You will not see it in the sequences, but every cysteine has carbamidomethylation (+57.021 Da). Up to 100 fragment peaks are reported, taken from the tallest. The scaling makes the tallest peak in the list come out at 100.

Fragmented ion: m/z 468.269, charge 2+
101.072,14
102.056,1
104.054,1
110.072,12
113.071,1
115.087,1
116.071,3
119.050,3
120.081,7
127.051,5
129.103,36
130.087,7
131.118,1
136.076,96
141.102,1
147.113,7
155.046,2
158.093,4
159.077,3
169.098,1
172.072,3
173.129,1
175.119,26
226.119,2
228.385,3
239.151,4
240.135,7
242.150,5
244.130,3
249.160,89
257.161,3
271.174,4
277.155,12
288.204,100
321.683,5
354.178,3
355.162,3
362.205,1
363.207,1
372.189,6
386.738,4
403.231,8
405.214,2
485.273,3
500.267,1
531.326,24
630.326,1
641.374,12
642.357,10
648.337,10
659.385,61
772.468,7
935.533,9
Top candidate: YIQKDLR (confidence 99%)
Modified residues: none | Theoretical neutral mass: 934.5236 Da | Matched intensity: 81% | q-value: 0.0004 | From protein: Cytokine-like nuclear factor N-PAC (Glyr1, Q922P9) | Organism: Mus musculus
Fragment assignments:
101.07 → Imm-Q
136.08 → Imm-Y
158.09 → y1-NH3
175.12 → y1
242.15 → internal-IQ
244.13 → internal-KD
249.16 → a2
257.16 → y4-H2O(2+)
271.17 → y2-NH3
277.16 → b2
288.20 → y2
321.68 → y5-NH3(2+)
372.19 → internal-QKD
386.74 → y6(2+)
403.23 → y3
405.21 → b3
485.27 → internal-IQKD
531.33 → y4
630.33 → b5-H2O
641.37 → y5-H2O
642.36 → y5-NH3
648.34 → b5
659.39 → y5
772.47 → y6
935.53 → precursor

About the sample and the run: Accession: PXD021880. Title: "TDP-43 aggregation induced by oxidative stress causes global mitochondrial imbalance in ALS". The biological material was derived from Mus musculus. Protease: trypsin. Data acquired on Q Exactive HF. Fragment m/z values are singly charged equivalents where a charge could be assigned, and as recorded otherwise.